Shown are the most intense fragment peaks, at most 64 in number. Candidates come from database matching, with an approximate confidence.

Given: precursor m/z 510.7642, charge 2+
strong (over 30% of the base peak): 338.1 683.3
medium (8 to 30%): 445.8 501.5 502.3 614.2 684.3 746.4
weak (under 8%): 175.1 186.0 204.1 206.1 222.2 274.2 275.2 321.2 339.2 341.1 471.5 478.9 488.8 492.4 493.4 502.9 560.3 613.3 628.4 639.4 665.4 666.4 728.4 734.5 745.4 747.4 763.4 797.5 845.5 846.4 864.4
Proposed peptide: RTPVNDYR
Conf.: 0.99
Alternative assignments: none found
Modified residues: none | Elemental formula: C43H69N15O14 | Matched intensity: 70% | Precursor neutral mass: 1019.514 Da | Stretches of unproven order: T2-D6
Identified fragments:
- y1, 175.1
- y2-NH3, 321.2
- y2, 338.1
- parent-H2O^2+, 501.5
- b6-H2O, 665.4
- b6, 683.3
- b6 iso1, 684.3
- y6-H2O, 745.4
- y6-NH3, 746.4
- y6-NH3 iso1, 747.4
- y7, 864.4

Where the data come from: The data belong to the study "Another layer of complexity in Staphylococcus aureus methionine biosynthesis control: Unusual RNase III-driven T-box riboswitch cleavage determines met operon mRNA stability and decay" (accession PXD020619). Sample: Staphylococcus aureus subsp. aureus str. Newman. Sample conditions: strain: Newman; material: cells; medium: chemically defined medium without methionine; treatment: methionine addition after methionine deprivation; dose: 10 mM methionine; time: 240 min after methionine addition; method: Orbitrap Elite, label-free. Peptides were produced with trypsin as the protease. Fragmentation: CID. Fragment m/z values are accurate only to about 0.5.